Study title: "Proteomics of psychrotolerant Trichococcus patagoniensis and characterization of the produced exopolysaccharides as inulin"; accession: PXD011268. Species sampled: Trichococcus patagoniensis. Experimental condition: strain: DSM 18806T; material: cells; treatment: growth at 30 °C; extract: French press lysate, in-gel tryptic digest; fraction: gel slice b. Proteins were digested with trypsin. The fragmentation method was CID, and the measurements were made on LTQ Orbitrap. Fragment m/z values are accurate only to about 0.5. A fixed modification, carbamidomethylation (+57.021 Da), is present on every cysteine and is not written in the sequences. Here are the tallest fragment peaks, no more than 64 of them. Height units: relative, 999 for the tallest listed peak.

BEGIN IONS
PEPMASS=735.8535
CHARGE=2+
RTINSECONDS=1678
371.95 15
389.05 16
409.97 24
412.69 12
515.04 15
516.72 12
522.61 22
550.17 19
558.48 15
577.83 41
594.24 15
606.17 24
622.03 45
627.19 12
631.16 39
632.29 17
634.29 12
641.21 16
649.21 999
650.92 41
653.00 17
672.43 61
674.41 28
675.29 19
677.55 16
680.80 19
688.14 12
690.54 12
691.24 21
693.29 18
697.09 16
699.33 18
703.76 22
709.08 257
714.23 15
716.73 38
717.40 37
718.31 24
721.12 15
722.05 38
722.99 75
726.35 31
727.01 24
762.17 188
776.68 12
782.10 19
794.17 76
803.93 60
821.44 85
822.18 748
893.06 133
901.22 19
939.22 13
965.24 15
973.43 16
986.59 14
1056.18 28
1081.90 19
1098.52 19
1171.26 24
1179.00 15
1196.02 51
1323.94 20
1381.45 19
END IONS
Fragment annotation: 631.16: y5-18, 632.29: y5-18 M+1, 649.21: y5, 709.08: b6, 762.17: y6, 794.17: a7, 803.93: b7-18, 822.18: b7, 893.06: y7, 1056.18: y8, 1171.26: y9
Putative peptide: VAEDYMIPYNQK
Est. probability: 99%
Also possible: none in contention
Molecular formula: C66H99N15O21S; Precursor error: +4.3 ppm; Intensity explained: 67%; Backbone bonds with an ion: 5 of 11; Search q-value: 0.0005; Species: Trichococcus patagoniensis; Residues the ladder does not order: V1-E3, P8-K12